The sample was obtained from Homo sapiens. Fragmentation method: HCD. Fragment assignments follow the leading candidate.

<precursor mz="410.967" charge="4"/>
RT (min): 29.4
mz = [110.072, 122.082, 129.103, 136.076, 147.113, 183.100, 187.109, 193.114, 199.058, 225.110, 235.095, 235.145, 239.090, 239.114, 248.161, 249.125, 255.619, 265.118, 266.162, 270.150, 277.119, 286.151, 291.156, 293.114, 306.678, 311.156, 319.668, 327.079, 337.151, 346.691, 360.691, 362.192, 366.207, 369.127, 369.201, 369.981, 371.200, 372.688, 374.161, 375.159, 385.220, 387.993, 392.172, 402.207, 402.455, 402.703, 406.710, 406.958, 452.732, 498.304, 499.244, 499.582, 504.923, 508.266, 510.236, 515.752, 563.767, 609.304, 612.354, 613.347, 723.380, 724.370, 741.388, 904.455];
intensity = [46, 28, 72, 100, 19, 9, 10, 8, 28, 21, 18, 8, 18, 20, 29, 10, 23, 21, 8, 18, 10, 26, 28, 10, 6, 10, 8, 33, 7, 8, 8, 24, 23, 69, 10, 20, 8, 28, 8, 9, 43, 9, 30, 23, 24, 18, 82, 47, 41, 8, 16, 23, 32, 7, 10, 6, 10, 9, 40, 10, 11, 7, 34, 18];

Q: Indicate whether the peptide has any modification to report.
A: No modification to report.

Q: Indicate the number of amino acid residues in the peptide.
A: Residues: 13.

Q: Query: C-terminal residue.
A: It is lysine (K).

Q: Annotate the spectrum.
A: 147.113 y1, 248.161 y2, 385.220 y3, 193.114 y3++, 498.304 y4, 612.354 y5, 306.678 y5++, 741.388 y6, 371.200 y6++, 904.455 y7, 452.732 y7++, 504.923 y12+++, 266.162 b2, 319.668 b5++, 369.201 b6++, 129.103 y1-H2O, 723.380 y6-H2O, 724.370 y6-NH3, 362.192 y6-H2O++, 311.156 b5-NH3++, 360.691 b6-NH3++, 563.767 b9-NH3++, 406.710 p-NH3++++, 239.114 internal HT, 265.118 internal YE-CO, 293.114 internal YE, 110.072 Imm-H, 136.076 Imm-Y, 406.958 p-NH3++++ isotope

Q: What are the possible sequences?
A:
1. KHKEDVYENLHTK (very strong, 99%)